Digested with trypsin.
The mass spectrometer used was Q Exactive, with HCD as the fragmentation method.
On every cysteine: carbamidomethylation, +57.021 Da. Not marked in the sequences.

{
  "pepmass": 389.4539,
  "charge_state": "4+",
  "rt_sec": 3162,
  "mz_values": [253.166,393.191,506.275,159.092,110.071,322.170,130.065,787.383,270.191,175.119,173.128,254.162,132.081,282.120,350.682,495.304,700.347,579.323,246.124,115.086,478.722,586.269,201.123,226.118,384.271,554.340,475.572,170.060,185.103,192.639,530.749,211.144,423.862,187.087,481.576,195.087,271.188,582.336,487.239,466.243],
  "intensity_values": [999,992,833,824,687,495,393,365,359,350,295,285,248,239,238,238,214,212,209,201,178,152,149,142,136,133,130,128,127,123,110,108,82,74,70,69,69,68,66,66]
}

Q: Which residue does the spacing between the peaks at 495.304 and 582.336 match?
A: The gap equals 87.032 and corresponds to serine (S), which has a residue mass of 87.032.

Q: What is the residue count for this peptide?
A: The peptide has 13 residues.

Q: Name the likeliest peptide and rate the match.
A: IRPQSWSGHIAM[Oxidation]R - firm

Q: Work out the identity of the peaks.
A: {"imm(H)": 110.071, "imm(W)": 159.092, "y1": 175.119, "int. GH": 195.087, "int. PQ": 226.118, "b2-17": 253.166, "int. RP": 254.162, "b2": 270.191, "int. SGH": 282.120, "y5^2": 322.170, "y6^2": 350.682, "y3": 393.191, "y8-17^2": 478.722, "y8^2": 487.239, "b4": 495.304, "y4": 506.275, "y9^2": 530.749, "a5": 554.340, "b5": 582.336, "y10-17^2": 586.269, "y6": 700.347, "y7": 787.383}